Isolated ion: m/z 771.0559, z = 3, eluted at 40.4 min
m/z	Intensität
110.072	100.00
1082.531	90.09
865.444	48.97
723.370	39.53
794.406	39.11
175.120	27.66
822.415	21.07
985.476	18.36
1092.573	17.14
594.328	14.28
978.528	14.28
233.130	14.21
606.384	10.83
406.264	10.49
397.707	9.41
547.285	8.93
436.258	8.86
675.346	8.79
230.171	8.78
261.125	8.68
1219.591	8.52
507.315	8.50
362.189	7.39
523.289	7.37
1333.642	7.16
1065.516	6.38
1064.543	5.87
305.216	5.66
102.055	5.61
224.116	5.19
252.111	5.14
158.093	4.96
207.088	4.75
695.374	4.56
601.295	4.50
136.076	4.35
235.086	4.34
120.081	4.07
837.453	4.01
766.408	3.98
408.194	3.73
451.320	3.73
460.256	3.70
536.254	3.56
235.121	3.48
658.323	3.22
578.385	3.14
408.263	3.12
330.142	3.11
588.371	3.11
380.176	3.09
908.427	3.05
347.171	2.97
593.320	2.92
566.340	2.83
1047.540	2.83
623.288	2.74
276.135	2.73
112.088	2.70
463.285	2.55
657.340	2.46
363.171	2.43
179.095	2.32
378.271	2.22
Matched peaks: 102.055 imm(E) | 110.072 imm(H) | 112.088 imm(R-NH3) | 120.081 imm(F) | 136.076 imm(Y) | 158.093 y1-NH3 | 175.120 y1 | 224.116 internal NH-CO | 233.130 internal PY-CO | 235.121 internal HP | 252.111 internal NH | 261.125 internal PY | 276.135 internal FQ | 305.216 intact tag | 330.142 y3-NH3 | 347.171 y3 | 408.194 internal PYF | 408.263 a1 | 436.258 b1 | 460.256 y4 | 523.289 b2 | 536.254 internal PYFQ | 547.285 y5 | 594.328 b3 | 601.295 y10-H2O^2+ | 623.288 internal PYFQS | 657.340 y6-H2O | 658.323 y6-NH3 | 675.346 y6 | 695.374 a4 | 723.370 b4 | 766.408 a5 | 794.406 b5 | 822.415 y7 | 837.453 a6 | 865.444 b6 | 978.528 b7 | 985.476 y8 | 1082.531 y9 | 1092.573 b8 | 1219.591 y10 | 1333.642 y11
Ranked matches:
- (+304.21)-MSAEAALNHPYFQSLGDR - 99%
Precursor error: +3.1 ppm
Intensity explained: 84%
Bonds covered: 16 of 17
Protein match: Cyclin-dependent kinase 18 (Cdk18, Q04899)
Observed mass: 2310.146 Da
Stretches of unproven order: G16-D17

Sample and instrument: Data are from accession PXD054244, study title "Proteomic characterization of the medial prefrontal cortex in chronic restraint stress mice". The origin of the sample is Mus musculus. The sample: material: medial prefrontal cortex. Proteolytic enzyme: trypsin. Source instrument: Orbitrap Fusion Lumos.